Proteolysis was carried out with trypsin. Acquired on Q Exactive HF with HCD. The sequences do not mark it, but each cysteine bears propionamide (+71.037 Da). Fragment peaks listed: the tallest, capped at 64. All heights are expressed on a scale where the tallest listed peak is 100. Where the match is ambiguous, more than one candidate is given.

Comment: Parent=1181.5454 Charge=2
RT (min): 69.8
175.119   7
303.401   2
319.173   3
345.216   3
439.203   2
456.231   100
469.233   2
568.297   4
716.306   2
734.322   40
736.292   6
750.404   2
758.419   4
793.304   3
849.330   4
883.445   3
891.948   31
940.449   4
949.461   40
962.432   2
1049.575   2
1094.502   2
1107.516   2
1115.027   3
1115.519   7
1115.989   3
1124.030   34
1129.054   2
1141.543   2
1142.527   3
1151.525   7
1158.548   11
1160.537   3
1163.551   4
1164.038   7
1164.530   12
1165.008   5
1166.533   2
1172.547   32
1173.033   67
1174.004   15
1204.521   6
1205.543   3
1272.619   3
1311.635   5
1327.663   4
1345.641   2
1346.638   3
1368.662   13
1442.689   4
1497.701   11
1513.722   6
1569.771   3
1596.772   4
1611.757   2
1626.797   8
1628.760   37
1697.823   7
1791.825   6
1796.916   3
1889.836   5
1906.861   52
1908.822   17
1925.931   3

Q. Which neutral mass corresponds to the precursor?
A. 2361.076 Da = 2 × (m/z − 1.00728).

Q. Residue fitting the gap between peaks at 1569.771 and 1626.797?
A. Difference 57.026, in line with glycine (G) (residue mass 57.021).

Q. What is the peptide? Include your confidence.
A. {"DSFDDRGPSLNPVLDYDHGSR": "very high"}

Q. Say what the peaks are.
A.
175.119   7 y1
303.401   2 ?
319.173   3 y3
345.216   3 ?
439.203   2 y4-17
456.231   100 y4
469.233   2 ?
568.297   4 ?
716.306   2 y6-18
734.322   40 y6
736.292   6 b6
750.404   2 ?
758.419   4 ?
793.304   3 b7
849.330   4 ?
883.445   3 y16-17(2+)
891.948   31 y16(2+)
940.449   4 y17-18(2+)
949.461   40 y17(2+)
962.432   2 y8
1049.575   2 ?
1094.502   2 b20(2+)
1107.516   2 ?
1115.027   3 y20-18(2+)
1115.519   7 y20-17(2+)
1115.989   3 ?
1124.030   34 y20(2+)
1129.054   2 ?
1141.543   2 y10-17
1142.527   3 ?
1151.525   7 ?
1158.548   11 y10
1160.537   3 ?
1163.551   4 ?
1164.038   7 ?
1164.530   12 ?
1165.008   5 ?
1166.533   2 ?
1172.547   32 parent-18(2+)
1173.033   67 parent-17(2+)
1174.004   15 ?
1204.521   6 b11
1205.543   3 ?
1272.619   3 y11
1311.635   5 ?
1327.663   4 ?
1345.641   2 ?
1346.638   3 ?
1368.662   13 y12-17
1442.689   4 ?
1497.701   11 ?
1513.722   6 b14
1569.771   3 y14
1596.772   4 ?
1611.757   2 ?
1626.797   8 y15
1628.760   37 b15
1697.823   7 ?
1791.825   6 b16
1796.916   3 ?
1889.836   5 b17-17
1906.861   52 b17
1908.822   17 ?
1925.931   3 ?

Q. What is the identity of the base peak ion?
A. The peak at m/z 456.231 is y4: the last 4 residues (HGSR), charge 1+.

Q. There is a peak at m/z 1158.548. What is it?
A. Ion y10 is the peak at m/z 1158.548: the last 10 residues (PVLDYDHGSR), charge 1+.

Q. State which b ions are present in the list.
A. b6, b7, b11, b14, b15, b16, b17 and b20.